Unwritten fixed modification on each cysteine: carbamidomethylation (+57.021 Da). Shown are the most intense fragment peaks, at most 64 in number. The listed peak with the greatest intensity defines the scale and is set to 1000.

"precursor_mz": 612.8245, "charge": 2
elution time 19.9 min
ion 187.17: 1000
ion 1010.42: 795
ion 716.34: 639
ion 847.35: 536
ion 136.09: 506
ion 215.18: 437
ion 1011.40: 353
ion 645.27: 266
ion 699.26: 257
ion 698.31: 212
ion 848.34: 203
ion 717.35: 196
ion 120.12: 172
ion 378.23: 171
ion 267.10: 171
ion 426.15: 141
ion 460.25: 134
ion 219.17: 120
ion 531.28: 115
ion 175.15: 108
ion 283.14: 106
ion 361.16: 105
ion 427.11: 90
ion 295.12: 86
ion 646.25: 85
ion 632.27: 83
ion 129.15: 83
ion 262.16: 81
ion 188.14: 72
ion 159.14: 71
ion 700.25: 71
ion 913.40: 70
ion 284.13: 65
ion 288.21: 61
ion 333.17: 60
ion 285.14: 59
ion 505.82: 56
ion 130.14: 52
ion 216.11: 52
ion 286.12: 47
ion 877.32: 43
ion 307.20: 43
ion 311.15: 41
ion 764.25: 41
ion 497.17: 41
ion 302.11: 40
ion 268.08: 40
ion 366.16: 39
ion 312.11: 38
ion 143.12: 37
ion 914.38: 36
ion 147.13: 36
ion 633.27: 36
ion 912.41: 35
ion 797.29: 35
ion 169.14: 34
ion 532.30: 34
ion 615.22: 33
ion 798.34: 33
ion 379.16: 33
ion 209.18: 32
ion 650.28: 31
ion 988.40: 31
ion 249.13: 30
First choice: TLYMANAVVSR
Confidence: confident
Next best: -
Calculated monoisotopic mass: 1223.6332 Da | Precursor error: +1.0 ppm | Matched intensity: 72% | Bonds covered: 9 of 10 | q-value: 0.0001 | Neutral mass: 1223.634 Da
Peak identities:
y1	175.15
y2	262.16
y3	361.16
y4	460.25
y5	531.28
y6	645.27
y7	716.34
y8	847.35
y9	1010.42
y9++	505.82
b2	215.18
b3	378.23
y7-H2O	698.31
y7-NH3	699.26
a2	187.17
Y immonium	136.09
b3 isotope	379.16
y5 isotope	532.30
y6 isotope	646.25
y7-NH3 isotope	700.25
y7 isotope	717.35
y8 isotope	848.34
y9 isotope	1011.40

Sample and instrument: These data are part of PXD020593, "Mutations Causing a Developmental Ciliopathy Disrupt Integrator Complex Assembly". Species listed for the study: Drosophila melanogaster and Homo sapiens. Experimental condition: strain: S2. enzyme=trypsin. The instrument used was Orbitrap Fusion. Fragments were measured at unit resolution, so match them within 0.5 m/z.